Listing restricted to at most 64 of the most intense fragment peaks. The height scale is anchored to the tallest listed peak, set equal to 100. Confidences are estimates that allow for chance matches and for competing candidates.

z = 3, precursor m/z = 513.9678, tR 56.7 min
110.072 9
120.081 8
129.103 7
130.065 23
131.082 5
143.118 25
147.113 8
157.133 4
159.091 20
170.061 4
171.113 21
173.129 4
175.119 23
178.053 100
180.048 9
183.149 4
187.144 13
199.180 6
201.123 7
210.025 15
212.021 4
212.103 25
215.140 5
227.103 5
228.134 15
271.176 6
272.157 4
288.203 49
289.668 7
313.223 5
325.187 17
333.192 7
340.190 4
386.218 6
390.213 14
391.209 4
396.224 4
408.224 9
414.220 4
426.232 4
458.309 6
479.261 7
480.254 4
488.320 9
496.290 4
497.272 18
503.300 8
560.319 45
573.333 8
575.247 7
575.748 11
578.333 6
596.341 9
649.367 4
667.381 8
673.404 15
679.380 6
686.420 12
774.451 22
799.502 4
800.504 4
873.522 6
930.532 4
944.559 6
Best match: VAPNLTAVTIGLGWK
Chance of being right: 0.99
Modified residues: none
Precursor error: -0.3 ppm
Matched intensity: 39%
Bond coverage: 10 of 14
Protein match: Tellurium resistance protein (FRAAL5064, Q0RFN7)
Location: 20-34
Protein's organism: Frankia alni
Precursor neutral mass: 1538.882 Da
Peak assignments: 147.113 = y1; 333.192 = y2; 390.213 = y3; 503.300 = y4; 560.319 = y5; 673.404 = y6; 774.451 = y7; 873.522 = y8; 944.559 = y9; 171.113 = b2; 596.341 = b6; 667.381 = b7; 129.103 = y1-H2O; 578.333 = b6-H2O; 649.367 = b7-H2O; 143.118 = a2; 228.134 = int GLG; 325.187 = int PNL; 396.224 = int APNL; 426.232 = int PNLT; 497.272 = int PNLTA; 159.091 = immonium W

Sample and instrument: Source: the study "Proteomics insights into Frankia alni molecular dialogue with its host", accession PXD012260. The origin of the sample is Frankia alni ACN14a. Sample details: strain: ACN14a. Enzyme: trypsin. MS instrument: Q Exactive.